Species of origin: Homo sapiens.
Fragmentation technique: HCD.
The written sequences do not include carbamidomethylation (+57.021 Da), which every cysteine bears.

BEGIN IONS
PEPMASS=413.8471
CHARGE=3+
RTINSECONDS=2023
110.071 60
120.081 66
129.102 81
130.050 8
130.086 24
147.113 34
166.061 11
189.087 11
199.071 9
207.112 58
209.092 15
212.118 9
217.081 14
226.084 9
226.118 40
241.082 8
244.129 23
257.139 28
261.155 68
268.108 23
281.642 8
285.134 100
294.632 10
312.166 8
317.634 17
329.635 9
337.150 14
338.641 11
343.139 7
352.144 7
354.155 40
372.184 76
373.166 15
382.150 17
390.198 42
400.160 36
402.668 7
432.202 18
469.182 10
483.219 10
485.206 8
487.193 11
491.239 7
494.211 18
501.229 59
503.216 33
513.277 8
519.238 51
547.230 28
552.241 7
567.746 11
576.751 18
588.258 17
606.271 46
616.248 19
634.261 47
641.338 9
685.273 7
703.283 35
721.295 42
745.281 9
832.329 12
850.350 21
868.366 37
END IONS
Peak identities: y1 (147.11), y2 (261.16), y3 (390.20), y5 (606.27), y7 (868.37), y8²⁺ (503.22), y9²⁺ (576.75), b4 (519.24), b5 (634.26), b5²⁺ (317.63), b6 (721.30), y1-H2O (129.10), y1-NH3 (130.09), y2-NH3 (244.13), y3-H2O (372.18), y5-H2O (588.26), y5-H2O²⁺ (294.63), y8-H2O²⁺ (494.21), y9-H2O²⁺ (567.75), b3-H2O (354.16), b4-H2O (501.23), b5-H2O (616.25), b6-H2O (703.28), b6-H2O²⁺ (352.14), b7-H2O (832.33), a2 (207.11), a4 (491.24), internal SE-CO (189.09), internal SE-H2O (199.07), internal SE (217.08), internal FH-CO (257.14), internal FH (285.13), internal HFD (400.16), internal FHF (432.20), internal HFDS (487.19), internal FHFD (547.23), imm(H) (110.07), imm(F) (120.08)
Interpretation: SFHFDSEENK (99%)
PTMs: none | Theoretical neutral mass: 1238.5204 Da | Precursor error: -0.7 ppm | Bonds covered: 9 of 9 | Taxon: Homo sapiens | Precursor neutral mass: 1238.519 Da | Residues the ladder does not order: none